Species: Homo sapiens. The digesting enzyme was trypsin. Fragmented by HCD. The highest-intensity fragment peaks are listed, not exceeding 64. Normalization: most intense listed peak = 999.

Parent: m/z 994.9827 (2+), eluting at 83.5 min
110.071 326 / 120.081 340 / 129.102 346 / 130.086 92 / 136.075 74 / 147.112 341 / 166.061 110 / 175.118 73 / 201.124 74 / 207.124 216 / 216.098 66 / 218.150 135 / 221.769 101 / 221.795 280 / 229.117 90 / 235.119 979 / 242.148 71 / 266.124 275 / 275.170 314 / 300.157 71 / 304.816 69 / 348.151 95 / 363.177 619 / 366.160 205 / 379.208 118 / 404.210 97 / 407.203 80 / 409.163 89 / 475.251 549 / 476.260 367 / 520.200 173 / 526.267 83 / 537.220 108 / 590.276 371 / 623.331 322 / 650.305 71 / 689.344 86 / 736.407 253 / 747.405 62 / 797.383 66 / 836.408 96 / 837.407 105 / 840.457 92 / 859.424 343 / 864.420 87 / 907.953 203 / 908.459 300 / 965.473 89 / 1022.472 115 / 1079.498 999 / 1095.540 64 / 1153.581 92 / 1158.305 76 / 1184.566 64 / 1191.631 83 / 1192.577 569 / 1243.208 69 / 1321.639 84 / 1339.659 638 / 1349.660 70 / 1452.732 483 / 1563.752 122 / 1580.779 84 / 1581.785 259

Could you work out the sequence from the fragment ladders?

The precursor has m/z 994.9827 and charge 2+, which gives a neutral mass of 1987.951 Da.

y ions read from the C-terminal end; the starting point is water plus a proton (19.018):
y1 147.112: +128.094 = K
y2 218.150: +71.038 = A
y3 275.170: +57.020 = G
y4 404.210: +129.040 = E
y5 475.251: +71.041 = A
y6 590.276: +115.025 = D
y7 689.344: +99.068 = V
y8 836.408: +147.064 = F
y(n) 1022.472: +186.064 = a gap (could be W, or A + D, or E + G, in either order)
y(n) 1079.498: +57.026 = G
y(n) 1192.577: +113.079 = L/I
y(n) 1339.659: +147.082 = F
y(n) 1452.732: +113.073 = L/I
y(n) 1580.779: +128.047 = Q
Delta mass, final y ion to intact peptide (MH+): 408.18 = a gap (residues unknown)

b series, read from the N-terminus, beginning at a proton (1.007):
b(n) 409.163: +408.156 = a gap (residues unknown)
b(n) 537.220: +128.057 = Q
b(n) 650.305: +113.085 = L/I
b(n) 797.383: +147.078 = F

These singly charged ions give only part of the sequence: [gap 408.156]QLFLG[gap 186.064]FVDAEGAK. L = Leu or Ile.

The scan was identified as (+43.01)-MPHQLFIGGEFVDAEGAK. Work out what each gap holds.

(+43.01)-MPH accounts for the 408.156 gap (calc. 408.158).
GE accounts for the 186.064 gap (calc. 186.064).
Total: 1987.946 Da calculated, 1987.951 Da from the precursor.

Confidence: almost certain
Fragment matches:
ion	m/z
y1	147.112
y2	218.150
y3	275.170
y4	404.210
y5	475.251
y6	590.276
y7	689.344
y8	836.408
y9	965.473
y10	1022.472
y11	1079.498
y12	1192.577
y13	1339.659
y14	1452.732
y15	1580.779
y16++	859.424
y17++	907.953
b3	409.163
b4	537.220
b5	650.305
b6	797.383
y1-H2O	129.102
y1-NH3	130.086
y2-NH3	201.124
y13-H2O	1321.639
y15-NH3	1563.752
b4-NH3	520.200
int(PH-CO)	207.124
int(PH)	235.119
int(QL)	242.148
int(HQ)	266.124
int(PHQ)	363.177
int(HQL)	379.208
int(PHQL)	476.260
int(PHQLF)	623.331
int(PHQLFI)	736.407
immonium H	110.071
immonium F	120.081
y17++ isotope	908.459